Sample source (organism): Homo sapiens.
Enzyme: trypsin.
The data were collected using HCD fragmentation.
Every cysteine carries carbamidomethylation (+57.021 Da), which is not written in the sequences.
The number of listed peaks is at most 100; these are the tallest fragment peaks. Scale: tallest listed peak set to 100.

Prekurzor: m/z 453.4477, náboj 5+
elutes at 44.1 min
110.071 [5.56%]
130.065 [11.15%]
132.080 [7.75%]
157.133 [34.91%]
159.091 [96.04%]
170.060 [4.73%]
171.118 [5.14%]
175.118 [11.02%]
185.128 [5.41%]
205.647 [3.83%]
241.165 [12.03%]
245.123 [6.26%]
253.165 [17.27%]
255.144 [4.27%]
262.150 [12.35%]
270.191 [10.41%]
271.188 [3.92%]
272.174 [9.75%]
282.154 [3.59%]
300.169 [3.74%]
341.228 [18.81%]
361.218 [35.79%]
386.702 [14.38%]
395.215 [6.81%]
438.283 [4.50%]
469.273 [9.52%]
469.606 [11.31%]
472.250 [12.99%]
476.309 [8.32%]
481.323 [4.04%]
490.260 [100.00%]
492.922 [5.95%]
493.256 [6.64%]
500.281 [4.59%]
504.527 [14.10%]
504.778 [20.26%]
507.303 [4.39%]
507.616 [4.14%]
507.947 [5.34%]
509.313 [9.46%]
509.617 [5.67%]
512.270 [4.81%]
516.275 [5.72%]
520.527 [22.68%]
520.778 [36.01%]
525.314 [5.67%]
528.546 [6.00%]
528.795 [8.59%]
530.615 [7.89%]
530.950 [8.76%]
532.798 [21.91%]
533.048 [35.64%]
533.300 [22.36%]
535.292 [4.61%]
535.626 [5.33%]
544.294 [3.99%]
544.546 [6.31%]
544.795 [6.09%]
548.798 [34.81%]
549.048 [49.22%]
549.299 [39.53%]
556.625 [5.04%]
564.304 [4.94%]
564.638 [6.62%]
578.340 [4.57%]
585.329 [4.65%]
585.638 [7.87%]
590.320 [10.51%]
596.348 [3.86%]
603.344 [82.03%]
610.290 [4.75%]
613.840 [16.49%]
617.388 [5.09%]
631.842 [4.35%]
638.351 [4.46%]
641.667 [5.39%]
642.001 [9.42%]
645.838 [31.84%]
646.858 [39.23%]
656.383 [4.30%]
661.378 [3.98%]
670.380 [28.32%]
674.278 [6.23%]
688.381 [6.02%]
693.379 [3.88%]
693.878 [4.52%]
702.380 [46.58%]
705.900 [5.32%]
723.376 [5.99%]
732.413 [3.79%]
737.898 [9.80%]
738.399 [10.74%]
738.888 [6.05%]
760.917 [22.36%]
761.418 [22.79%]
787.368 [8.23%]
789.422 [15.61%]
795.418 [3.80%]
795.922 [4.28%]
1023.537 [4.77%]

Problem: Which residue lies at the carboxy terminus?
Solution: R, that is, arginine.

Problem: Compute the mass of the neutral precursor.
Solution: 2262.202 Da, where the mass equals 5 times (m/z − 1.00728).

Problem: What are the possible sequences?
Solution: ALRPASM(ox)DLLRPHWLEVSR - firm

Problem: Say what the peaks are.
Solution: 490.26 y(4), 159.09 imm(W), 603.34 y(5), 646.86 y(10)^2+, 361.22 y(3), 157.13 a(2), 761.42 y(12)^2+ M+1, 760.92 y(12)^2+, 341.23 b(3), 789.42 y(6), 386.70 y(6)-NH3^2+, 472.25 y(4)-H2O, 262.15 y(2), 469.61 y(11)^3+ M+1, 175.12 y(1), 738.40 b(13)^2+ M+1, 590.32 y(9)^2+, 270.19 int LR, 737.90 b(13)^2+, 272.17 int WL-CO, 469.27 y(11)^3+, 509.31 b(5), 642.00 y(16)^3+ M+1, 585.64 y(14)^3+, 395.22 y(6)^2+, 245.12 y(2)-NH3, 110.07 imm(H), 185.13 b(2), 641.67 y(16)^3+, 507.95 y(12)^3+ M+1, 171.12 b(3)^2+, 556.63 y(13)^3+, 512.27 y(8)^2+, 1023.54 y(8), 585.33 y(5)-H2O, 578.34 b(6)-H2O, 438.28 b(4), 638.35 y(10)-NH3^2+, 507.62 y(12)^3+, 481.32 a(5), 596.35 b(6), 300.17 int WL

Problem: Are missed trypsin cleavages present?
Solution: Missed cleavages: none.

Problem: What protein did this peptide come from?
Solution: Lck-interacting transmembrane adapter 1 (LIME1, Q9H400), residues 90 to 108.